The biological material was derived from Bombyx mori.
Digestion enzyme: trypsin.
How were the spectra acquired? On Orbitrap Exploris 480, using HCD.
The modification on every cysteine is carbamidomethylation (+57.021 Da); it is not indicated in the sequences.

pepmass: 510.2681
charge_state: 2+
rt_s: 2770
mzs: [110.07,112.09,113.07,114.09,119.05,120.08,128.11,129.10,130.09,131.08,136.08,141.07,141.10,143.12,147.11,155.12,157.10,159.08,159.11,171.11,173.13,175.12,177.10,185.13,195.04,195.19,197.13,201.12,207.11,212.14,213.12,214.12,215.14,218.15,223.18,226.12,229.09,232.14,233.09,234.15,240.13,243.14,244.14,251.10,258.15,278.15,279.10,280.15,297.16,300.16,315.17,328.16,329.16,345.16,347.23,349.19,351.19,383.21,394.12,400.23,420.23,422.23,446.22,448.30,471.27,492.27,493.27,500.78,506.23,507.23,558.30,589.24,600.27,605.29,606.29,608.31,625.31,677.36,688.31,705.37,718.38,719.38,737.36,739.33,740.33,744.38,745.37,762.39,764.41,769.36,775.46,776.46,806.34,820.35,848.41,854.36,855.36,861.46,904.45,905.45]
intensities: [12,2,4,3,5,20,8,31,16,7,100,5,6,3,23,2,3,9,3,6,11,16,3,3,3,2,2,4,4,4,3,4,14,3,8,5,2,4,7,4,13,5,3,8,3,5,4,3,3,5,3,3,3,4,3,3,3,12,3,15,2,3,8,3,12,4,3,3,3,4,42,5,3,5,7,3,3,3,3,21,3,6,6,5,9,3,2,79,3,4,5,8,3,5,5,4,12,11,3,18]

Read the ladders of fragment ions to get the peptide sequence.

The precursor ion at m/z 510.2681 carries charge 2+, so its neutral mass is 1018.522 Da.

Reading the y ions from the C-terminus, with water plus a proton (19.018) as the start:
y1 175.12: +156.10 = R
y3 400.23: +225.11 = a mass that would fit P + Q
y4 471.27: +71.04 = A
y5 558.30: +87.03 = S
y6 705.37: +147.07 = F
y7 762.39: +57.02 = G
y8 861.46: +99.07 = V
Last y -> MH+ (whole peptide): 158.07 = a mass that would fit A + S, or G + T

Stepping through the b ions from the N-terminus, beginning from a proton (1.007):
b2 159.08: +158.07 = a mass that would fit A + S, or G + T
b3 258.15: +99.07 = V
b4 315.17: +57.02 = G

Combined: {158.07}VGFSA{225.11}R. These steps give only the mass of each gap.

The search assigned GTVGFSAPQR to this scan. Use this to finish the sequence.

The gap of 158.07 is GT, calculated 158.069.
The gap of 225.11 is PQ, calculated 225.111.
Peptide mass: 1018.520 Da (calculated).

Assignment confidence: 0.99
Interpreted peaks: y7 = 762.39; y5 = 558.30; y6 = 705.37; immonium F = 120.08; y1 = 175.12; y3 = 400.23; b3-H2O = 240.13; y3-NH3 = 383.21; y4 = 471.27; y8 = 861.46; b2 = 159.08; a2 = 131.08; b2-H2O = 141.07; b4 = 315.17; y7-H2O = 744.38; y8-H2O++ = 422.23; b3 = 258.15; b4-H2O = 297.16; immonium R-NH3 = 112.09; y7-NH3 = 745.37